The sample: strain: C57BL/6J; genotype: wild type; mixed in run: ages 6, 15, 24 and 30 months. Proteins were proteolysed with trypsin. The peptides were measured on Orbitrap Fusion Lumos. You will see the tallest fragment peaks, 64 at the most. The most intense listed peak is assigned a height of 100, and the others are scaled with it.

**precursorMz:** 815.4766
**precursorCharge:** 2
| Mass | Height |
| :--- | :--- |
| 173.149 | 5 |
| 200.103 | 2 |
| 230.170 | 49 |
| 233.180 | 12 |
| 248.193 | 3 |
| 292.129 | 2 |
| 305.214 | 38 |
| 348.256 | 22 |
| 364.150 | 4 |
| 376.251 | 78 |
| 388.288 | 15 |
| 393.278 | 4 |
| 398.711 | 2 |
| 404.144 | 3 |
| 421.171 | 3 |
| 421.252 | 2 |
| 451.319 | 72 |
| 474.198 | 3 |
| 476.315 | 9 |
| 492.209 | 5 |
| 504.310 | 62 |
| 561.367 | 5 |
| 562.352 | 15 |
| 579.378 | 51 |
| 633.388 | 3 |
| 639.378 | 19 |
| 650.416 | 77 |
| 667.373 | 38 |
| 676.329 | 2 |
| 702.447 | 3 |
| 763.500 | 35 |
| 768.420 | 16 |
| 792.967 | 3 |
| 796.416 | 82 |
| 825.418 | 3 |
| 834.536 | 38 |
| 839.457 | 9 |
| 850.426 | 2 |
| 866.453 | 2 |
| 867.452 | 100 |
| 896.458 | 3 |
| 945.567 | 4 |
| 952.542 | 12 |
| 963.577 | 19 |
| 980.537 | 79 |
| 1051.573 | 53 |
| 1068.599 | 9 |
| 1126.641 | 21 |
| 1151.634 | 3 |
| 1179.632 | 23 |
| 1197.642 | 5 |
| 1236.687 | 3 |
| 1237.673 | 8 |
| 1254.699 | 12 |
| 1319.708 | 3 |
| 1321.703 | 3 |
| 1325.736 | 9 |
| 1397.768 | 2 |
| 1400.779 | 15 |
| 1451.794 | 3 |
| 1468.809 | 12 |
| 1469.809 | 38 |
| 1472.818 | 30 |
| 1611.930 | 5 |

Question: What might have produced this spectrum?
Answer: [TMTpro]-AQYEALAQK[TMTpro] (99%)

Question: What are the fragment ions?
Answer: b5 867.45 | b4 796.42 | b6 980.54 | b1 376.25 | y3 650.42 | y1 451.32 | b2 504.31 | b7 1051.57 | y2 579.38 | b3 667.37 | intact tag 305.21 | y5 834.54 | y4 763.50 | b8 1179.63 | a1 348.26 | y7 1126.64 | y6 963.58 | a3 639.38 | a4 768.42 | y2-NH3 562.35 | y8 1254.70 | a6 952.54 | a5 839.46 | a2 476.32 | y8-NH3 1237.67 | y2-H2O 561.37 | QYEA internal 492.21 | y6-H2O 945.57 | YEA internal 364.15 | QYE internal 421.17 | a8 1151.63 | y8-H2O 1236.69 | y3-NH3 633.39 | QY internal 292.13 | AQ internal 200.10 | b5-NH3 850.43

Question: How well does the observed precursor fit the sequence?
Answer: Theory gives m/z 815.4764; the error is then +0.2 ppm.

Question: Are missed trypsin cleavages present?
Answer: None present.